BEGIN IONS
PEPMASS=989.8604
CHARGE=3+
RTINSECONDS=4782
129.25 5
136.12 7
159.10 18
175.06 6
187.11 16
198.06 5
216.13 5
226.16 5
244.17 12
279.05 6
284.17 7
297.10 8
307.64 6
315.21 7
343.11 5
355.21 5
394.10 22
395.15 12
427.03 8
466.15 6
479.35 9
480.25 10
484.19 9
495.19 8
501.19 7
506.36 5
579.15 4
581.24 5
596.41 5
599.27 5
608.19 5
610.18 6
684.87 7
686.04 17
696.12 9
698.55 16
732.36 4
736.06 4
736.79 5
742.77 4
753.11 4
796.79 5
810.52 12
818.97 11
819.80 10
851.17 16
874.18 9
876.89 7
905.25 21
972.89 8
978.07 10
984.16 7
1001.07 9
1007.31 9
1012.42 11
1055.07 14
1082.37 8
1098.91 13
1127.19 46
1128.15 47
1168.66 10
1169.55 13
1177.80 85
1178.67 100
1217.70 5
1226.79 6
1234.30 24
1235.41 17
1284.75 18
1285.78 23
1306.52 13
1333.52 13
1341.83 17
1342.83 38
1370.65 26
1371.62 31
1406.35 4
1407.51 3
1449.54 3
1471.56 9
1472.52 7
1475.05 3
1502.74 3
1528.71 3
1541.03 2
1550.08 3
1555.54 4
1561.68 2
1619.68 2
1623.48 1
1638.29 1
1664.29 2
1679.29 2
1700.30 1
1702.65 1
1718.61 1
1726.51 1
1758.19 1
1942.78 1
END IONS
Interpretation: SVVNTITGSSNVGDQLPTGQLSVVPWRR
Certainty: 99%
Modifications: none
Molecular formula: C128H211N39O42
Theoretical neutral mass: 2966.5574 Da
Share of listed intensity explained: 37%
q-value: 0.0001
Neutral mass: 2966.559 Da
Order not fixed by the main ion series: S1-V2, I6-T7, S10-V12, G13-D14, Q15-T18, G19-Q20, L21-V23, V24-R27
Fragment annotation:
y(22)++ or b(24)++	1177.80
b(23)++	1128.15
y(21)++	1127.19
y(23)++	1234.30
y(16)++	905.25
y(24)++	1284.75
imm. W	159.10
y(25)++	1341.83
b(2)	187.11
y(12)++ or b(7)-NH3	698.55
y(19)++	1055.07
y(20)++	1098.91
y(8)	1012.42
y(14)++	818.97
b(24)-H2O++ or y(22)-H2O++	1168.66
b(5)-NH3	484.19
precursor-H2O+++	984.16
b(5)	501.19
y(1)	175.06
y(10)++	599.27

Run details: The sample was sourced from Xenopus laevis. The study asks why the histone variant H3.3, and in particular its serine 31, is required for Xenopus gastrulation. Biotinylated H3.3 N-terminal tail peptides (wild type, S31A, phospho-mimic S31D) were used as baits in pull-downs from interphase or mitotic Xenopus egg extracts to identify proteins attracted or repelled by the S31 change. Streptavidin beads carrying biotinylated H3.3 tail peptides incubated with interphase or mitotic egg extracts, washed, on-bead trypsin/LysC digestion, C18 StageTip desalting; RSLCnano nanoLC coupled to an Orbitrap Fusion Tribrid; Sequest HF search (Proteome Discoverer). Recorded for this sample: material: egg extract; extract: biotinylated H3.3 N-terminal tail peptide pull-down, streptavidin beads. The enzyme used for digestion was trypsin. Fragment ions were generated by HCD. Low-resolution MS/MS; allow 0.5 m/z on fragment masses.